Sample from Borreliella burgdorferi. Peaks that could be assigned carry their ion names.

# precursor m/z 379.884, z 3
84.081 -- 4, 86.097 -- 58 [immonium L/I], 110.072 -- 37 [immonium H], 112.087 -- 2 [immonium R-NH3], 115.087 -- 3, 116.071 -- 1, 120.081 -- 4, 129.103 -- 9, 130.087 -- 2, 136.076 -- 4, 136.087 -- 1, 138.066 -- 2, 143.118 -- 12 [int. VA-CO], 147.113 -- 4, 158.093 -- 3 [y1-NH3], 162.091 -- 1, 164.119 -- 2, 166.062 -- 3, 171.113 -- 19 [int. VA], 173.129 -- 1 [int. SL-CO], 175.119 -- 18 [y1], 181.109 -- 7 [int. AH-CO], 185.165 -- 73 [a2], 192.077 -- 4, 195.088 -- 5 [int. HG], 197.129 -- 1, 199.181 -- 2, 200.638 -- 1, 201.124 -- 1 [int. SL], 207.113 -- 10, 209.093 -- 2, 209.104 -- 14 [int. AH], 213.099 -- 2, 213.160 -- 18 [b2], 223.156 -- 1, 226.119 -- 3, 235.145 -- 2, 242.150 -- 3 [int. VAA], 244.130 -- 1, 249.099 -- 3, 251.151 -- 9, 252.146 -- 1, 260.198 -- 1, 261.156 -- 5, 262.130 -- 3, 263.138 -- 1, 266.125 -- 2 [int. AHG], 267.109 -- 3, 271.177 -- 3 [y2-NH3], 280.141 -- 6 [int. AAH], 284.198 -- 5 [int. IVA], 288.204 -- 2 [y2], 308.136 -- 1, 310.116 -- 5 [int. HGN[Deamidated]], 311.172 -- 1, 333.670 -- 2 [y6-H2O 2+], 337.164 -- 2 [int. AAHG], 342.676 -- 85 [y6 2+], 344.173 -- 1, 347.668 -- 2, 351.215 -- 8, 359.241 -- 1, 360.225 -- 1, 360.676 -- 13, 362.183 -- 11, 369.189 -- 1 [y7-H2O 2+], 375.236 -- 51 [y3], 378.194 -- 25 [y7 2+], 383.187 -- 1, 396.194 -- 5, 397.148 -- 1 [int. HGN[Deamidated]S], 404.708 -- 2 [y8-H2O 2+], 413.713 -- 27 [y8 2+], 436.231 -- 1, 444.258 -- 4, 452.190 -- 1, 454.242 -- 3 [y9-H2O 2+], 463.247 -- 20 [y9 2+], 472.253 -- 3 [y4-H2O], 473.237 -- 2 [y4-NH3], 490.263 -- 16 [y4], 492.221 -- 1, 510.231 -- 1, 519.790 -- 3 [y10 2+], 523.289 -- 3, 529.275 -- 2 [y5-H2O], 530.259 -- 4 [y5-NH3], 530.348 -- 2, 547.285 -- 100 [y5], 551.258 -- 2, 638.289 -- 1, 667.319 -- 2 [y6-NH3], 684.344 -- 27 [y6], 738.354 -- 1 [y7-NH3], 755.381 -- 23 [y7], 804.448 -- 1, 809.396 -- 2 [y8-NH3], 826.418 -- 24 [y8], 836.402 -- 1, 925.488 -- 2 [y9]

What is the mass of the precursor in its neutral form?
Result 1136.630 Da; calc: (m/z − 1.00728) × 3.

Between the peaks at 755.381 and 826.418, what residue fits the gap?
The gap amounts to 71.037; the matching residue is alanine (A) at residue mass 71.037.

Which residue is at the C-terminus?
Arginine (R)

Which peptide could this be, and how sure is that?
VIVAAHGN[Deamidated]SLR
Match confidence: near certain
Close rivals: n/a

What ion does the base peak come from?
Peak at m/z 547.285, assigned y5: the last 5 residues (GNSLR), charge 1+.

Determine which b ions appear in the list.
b2.